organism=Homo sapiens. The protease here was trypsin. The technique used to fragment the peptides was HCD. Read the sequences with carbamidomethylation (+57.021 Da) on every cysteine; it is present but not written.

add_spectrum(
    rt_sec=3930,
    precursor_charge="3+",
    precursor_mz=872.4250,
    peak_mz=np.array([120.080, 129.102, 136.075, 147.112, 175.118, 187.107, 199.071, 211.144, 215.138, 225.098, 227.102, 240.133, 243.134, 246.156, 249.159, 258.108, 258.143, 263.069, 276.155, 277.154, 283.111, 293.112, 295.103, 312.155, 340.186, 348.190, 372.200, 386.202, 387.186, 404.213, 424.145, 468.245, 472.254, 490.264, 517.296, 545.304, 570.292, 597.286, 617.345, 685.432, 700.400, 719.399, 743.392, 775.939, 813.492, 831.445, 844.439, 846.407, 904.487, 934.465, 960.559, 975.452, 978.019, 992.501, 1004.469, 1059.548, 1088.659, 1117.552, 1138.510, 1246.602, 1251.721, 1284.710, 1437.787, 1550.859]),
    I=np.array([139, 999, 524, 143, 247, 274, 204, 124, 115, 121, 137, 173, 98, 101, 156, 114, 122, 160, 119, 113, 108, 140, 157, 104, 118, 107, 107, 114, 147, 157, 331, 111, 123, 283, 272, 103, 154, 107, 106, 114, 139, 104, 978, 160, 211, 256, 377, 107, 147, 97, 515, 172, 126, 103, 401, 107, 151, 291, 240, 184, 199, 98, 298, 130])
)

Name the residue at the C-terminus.
K (lysine).

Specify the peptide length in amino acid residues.
The peptide has 21 residues.

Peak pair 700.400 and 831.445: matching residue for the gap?
A gap of 131.045 fits methionine (M), residue mass 131.040.

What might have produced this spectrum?
DVKFPLMLDM[Oxidation]YELCTPELQEK
Certainty: firm, 99%

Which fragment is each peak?
* 147.112 = y1
* 276.155 = y2
* 404.213 = y3
* 517.296 = y4
* 743.392 = y6
* 372.200 = y6(2+)
* 844.439 = y7
* 1004.469 = y8
* 1117.552 = y9
* 1246.602 = y10
* 490.264 = b4
* 700.400 = b6
* 831.445 = b7
* 1059.548 = b9
* 129.102 = y1-18
* 258.143 = y2-18
* 386.202 = y3-18
* 387.186 = y3-17
* 472.254 = b4-18
* 570.292 = b5-17
* 187.107 = a2
* 211.144 = int(PL)
* 215.138 = int(EL-28)
* 227.102 = int(PE)
* 243.134 = int(EL)
* 258.108 = int(QE)
* 263.069 = int(DM[Oxidation])
* 293.112 = int(YE)
* 340.186 = int(PEL)
* 468.245 = int(PELQ)
* 597.286 = int(PELQE)
* 120.080 = immonium F
* 136.075 = immonium Y